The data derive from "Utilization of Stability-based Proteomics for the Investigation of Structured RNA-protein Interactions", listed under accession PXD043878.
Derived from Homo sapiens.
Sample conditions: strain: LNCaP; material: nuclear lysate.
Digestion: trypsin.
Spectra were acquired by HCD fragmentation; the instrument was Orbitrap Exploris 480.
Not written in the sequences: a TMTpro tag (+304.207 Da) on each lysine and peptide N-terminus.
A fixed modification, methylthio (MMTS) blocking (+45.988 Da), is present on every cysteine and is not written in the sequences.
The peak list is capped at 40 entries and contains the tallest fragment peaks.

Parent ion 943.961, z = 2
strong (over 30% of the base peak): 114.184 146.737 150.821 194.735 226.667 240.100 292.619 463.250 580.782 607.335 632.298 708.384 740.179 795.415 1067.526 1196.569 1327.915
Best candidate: SSQTSGTNEQSSAIVS [85%]; or other [15%]
PTMs: only the fixed ones
Elemental formula: C69[13C]7H128N20[15N]2O33
Matched intensity: 37%
Cleavages seen: 5 of 15
From protein: General vesicular transport factor p115 (USO1, O60763)
Position in protein: 765-780
Peptide ends: one end was not made by the enzyme
Order taken from the database: S1-Q3, G6-N8, Q10-S16
Assignments: b3 at 607.335, b4 at 708.384, b5 at 795.415, b8 at 1067.526, b9 at 1196.569